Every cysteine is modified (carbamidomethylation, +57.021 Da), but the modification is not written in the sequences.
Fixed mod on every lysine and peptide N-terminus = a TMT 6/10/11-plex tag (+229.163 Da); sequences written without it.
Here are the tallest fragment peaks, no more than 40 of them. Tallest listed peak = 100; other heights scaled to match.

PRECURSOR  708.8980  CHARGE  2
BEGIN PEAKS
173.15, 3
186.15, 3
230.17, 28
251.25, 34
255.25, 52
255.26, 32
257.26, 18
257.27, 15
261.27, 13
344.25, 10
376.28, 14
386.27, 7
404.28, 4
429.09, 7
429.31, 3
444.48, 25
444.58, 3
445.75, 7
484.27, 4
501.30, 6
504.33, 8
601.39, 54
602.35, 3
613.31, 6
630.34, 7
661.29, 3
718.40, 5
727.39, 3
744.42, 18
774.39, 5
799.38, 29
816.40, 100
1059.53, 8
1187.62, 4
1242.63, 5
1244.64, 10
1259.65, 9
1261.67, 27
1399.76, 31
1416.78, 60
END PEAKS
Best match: RDEADPQK - secure
Modifications: only the fixed ones
Calculated mass: 1415.7774 Da
Precursor mass error: +2.8 ppm
Share of listed intensity explained: 48%
Bonds covered: 6 of 7
Fragment assignments: 816.40 b5 | 1416.78 prec | 601.39 y3 | 799.38 b5-NH3 | 230.17 tag ion | 376.28 y1 | 504.33 y2 | 386.27 b1 | 630.34 b3 | 501.30 b2 | 613.31 b3-NH3 | 484.27 b2-NH3 | 602.35 a3

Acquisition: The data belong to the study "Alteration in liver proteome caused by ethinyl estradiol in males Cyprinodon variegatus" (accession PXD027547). organism=Cyprinodon variegatus. Experimental condition: run type: fraction series; material: liver; sex: male; TMT mix: 5 ethinyl estradiol 100 ng/L pools and 5 solvent control (DMSO) pools; time: 7 days exposure. For digestion, trypsin was used. Spectra were acquired on LTQ Orbitrap Elite.